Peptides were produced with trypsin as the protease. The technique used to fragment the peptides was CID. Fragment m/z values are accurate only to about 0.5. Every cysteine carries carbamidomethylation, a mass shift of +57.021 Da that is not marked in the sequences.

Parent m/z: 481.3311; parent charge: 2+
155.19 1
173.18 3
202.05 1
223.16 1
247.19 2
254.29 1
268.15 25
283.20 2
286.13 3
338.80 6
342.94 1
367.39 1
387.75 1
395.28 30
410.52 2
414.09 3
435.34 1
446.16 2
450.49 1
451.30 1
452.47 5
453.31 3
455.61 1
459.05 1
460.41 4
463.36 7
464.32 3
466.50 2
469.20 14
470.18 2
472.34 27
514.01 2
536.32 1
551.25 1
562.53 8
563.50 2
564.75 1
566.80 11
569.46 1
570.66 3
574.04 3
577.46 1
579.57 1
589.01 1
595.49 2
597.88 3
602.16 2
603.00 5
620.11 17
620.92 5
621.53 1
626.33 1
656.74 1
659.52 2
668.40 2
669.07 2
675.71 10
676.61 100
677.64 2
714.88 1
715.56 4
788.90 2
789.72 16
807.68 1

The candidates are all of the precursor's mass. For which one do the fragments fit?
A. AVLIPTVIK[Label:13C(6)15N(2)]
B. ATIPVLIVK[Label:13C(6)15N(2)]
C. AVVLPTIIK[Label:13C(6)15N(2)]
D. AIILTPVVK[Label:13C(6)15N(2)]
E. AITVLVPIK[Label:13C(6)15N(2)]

Best fit: B

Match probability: 0.99
Fragment matches: y6 = 676.61; y6^2+ = 338.80; y7 +I = 789.72; y7^2+ = 395.28; b2 +AT = 173.18; b3 +I = 286.13; y4-NH3 = 463.36; y5-NH3 = 562.53; b3-H2O = 268.15; p-H2O^2+ = 472.34; y5-NH3 M+1 = 563.50; y6 M+1 = 677.64